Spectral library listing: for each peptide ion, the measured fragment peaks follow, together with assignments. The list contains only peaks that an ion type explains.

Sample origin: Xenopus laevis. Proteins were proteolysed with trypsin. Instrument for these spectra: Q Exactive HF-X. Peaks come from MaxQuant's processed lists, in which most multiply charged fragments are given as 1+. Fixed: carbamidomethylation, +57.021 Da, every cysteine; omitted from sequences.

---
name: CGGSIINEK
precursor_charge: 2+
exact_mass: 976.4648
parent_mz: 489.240
mzs: [102.055, 129.102, 130.086, 133.043, 147.113, 190.065, 218.060, 258.145, 275.081, 276.156, 315.167, 344.104, 362.113, 390.197, 480.235, 503.280, 616.370, 703.398, 760.423, 817.442]
intensities: [155, 999, 428, 682, 667, 212, 239, 392, 200, 269, 91, 153, 111, 740, 130, 478, 186, 142, 308, 495]
ion: ["imm(E)", "y1-H2O", "y1-NH3", "a1", "y1", "a2", "b2", "y2-H2O", "b3", "y2", "int. GGSI", "b4-H2O", "b4", "y3", "prec-H2O(2+)", "y4", "y5", "y6", "y7", "y8"]
Reliability: near certain, 99%

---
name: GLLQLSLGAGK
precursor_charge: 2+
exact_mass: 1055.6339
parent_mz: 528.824
mzs: [101.071, 129.102, 130.086, 143.118, 147.113, 171.113, 186.123, 204.134, 242.149, 258.145, 275.171, 284.197, 329.182, 332.192, 378.223, 445.277, 532.309, 645.391, 755.447, 756.424, 773.451, 886.533]
intensities: [142, 999, 93, 768, 138, 270, 139, 177, 413, 75, 122, 155, 100, 463, 141, 153, 713, 956, 57, 449, 410, 231]
ion: ["imm(Q)", "y1-H2O", "y1-NH3", "a2", "y1", "b2", "y2-H2O", "y2", "int. LGA", "y3-NH3", "y3", "b3", "int. QLS", "y4", "y8-H2O(2+)", "y5", "y6", "y7", "y8-H2O", "y8-NH3", "y8", "y9"]
Reliability: near certain, 99%

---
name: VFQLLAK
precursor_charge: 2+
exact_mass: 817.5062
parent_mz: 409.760
mzs: [101.071, 120.081, 129.102, 130.086, 147.112, 201.122, 214.154, 218.149, 219.149, 242.149, 247.144, 276.133, 331.233, 355.233, 389.217, 444.317, 555.349, 572.374, 719.443]
intensities: [62, 999, 431, 95, 245, 95, 43, 134, 445, 92, 49, 169, 131, 147, 168, 207, 271, 172, 371]
ion: ["imm(Q)", "imm(F)", "y1-H2O", "y1-NH3", "y1", "y2-NH3", "int. QL-CO", "y2", "a2", "int. QL", "b2", "int. FQ", "y3", "int. QLL", "int. FQL", "y4", "y5-NH3", "y5", "y6"]
Reliability: near certain, 99%